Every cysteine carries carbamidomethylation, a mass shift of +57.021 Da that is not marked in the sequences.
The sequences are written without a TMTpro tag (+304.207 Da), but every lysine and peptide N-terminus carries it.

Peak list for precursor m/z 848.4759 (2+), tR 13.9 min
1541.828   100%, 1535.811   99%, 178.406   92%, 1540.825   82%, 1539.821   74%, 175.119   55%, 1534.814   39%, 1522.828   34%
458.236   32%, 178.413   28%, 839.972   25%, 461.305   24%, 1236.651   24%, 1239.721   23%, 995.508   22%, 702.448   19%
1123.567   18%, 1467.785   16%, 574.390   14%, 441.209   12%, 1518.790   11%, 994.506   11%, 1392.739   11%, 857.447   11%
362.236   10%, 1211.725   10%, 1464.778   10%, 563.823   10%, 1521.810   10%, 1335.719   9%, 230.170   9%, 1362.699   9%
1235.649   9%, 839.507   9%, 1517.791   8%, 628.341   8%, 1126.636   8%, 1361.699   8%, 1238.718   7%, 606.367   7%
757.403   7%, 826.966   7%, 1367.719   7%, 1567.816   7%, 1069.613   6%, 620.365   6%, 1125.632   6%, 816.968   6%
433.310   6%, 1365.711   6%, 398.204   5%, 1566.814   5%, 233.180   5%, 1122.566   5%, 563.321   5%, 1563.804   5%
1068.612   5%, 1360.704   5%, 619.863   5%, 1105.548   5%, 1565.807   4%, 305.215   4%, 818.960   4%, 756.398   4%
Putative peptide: GVLQHTQGLPADR - almost certain
Mods: only the fixed ones
Monoisotopic mass: 1694.9389 Da
Precursor error: -0.9 ppm
Bonds covered: 10 of 12
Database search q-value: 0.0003
Source protein: Thyroid receptor-interacting protein 6 (TRIP6, Q15654)
Order not shown by the fragments: P10-D12
Annotation: y1 = 175.119, y4 = 458.236, y6 = 628.341, y7 = 756.398, y8 = 857.447, y9 = 994.506, y10 = 1122.566, y11 = 1235.649, b1 = 362.236, b2 = 461.305, b3 = 574.390, b4 = 702.448, b5 = 839.507, b7 = 1068.612, b8 = 1125.632, b8²⁺ = 563.321, b9 = 1238.718, b9²⁺ = 619.863, y4-NH3 = 441.209, y10-NH3 = 1105.548, a2 = 433.310, cleaved tag = 305.215, b9²⁺ isotope = 620.365, b7 isotope = 1069.613, b8 isotope = 1126.636

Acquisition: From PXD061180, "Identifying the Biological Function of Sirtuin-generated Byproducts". The origin of the sample is Homo sapiens. Sample details: strain: HCT116; material: cell lysate; extract: soluble fraction after 48-58 °C heat gradient; multiplexed treatments: water control, O-acetyl-ADP-ribose, ADP-ribose, nicotinamide, NAD, AMP (1 mM each). Digestion protease: trypsin. Instrument used: Orbitrap Fusion Lumos. Fragmentation used: HCD.